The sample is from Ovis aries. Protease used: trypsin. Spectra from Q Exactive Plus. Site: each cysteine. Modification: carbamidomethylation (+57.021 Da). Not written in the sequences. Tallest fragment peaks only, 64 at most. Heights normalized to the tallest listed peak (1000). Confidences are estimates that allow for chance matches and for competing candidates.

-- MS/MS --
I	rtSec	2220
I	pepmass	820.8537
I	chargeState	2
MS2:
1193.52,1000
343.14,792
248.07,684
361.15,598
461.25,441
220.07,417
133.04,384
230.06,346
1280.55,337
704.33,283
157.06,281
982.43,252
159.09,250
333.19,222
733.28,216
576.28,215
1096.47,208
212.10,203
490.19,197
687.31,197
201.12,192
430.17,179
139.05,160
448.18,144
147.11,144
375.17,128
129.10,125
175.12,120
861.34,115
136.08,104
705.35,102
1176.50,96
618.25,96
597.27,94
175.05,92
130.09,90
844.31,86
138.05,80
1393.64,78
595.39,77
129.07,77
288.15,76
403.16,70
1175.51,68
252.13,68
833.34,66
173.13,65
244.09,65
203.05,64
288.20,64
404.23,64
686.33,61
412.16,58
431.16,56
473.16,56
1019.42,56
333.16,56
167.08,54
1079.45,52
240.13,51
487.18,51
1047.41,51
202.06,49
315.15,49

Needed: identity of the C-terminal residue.
K, lysine.

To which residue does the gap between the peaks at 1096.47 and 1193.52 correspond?
The step is 97.05; proline (P) has residue mass 97.05 and matches it.

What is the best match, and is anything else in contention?
CSLSPNYDQDGAWK
How sure: 99%

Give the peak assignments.
* 147.11 = y1
* 333.19 = y2
* 404.23 = y3
* 461.25 = y4
* 576.28 = y5
* 704.33 = y6
* 982.43 = y8
* 1096.47 = y9
* 1193.52 = y10
* 597.27 = y10^2
* 1280.55 = y11
* 1393.64 = y12
* 248.07 = b2
* 361.15 = b3
* 448.18 = b4
* 129.10 = y1-H2O
* 130.09 = y1-NH3
* 686.33 = y6-H2O
* 687.31 = y6-NH3
* 1079.45 = y9-NH3
* 1175.51 = y10-H2O
* 1176.50 = y10-NH3
* 230.06 = b2-H2O
* 343.14 = b3-H2O
* 430.17 = b4-H2O
* 1047.41 = b9-H2O
* 133.04 = a1
* 220.07 = a2
* 333.16 = a3
* 129.07 = int(GA)
* 173.13 = int(SL-CO)
* 201.12 = int(SL)
* 212.10 = int(PN)
* 244.09 = int(DQ)
* 315.15 = int(GAW)
* 375.17 = int(PNY)
* 490.19 = int(PNYD)
* 618.25 = int(PNYDQ)
* 733.28 = int(PNYDQD)
* 136.08 = imm(Y)
* 159.09 = imm(W)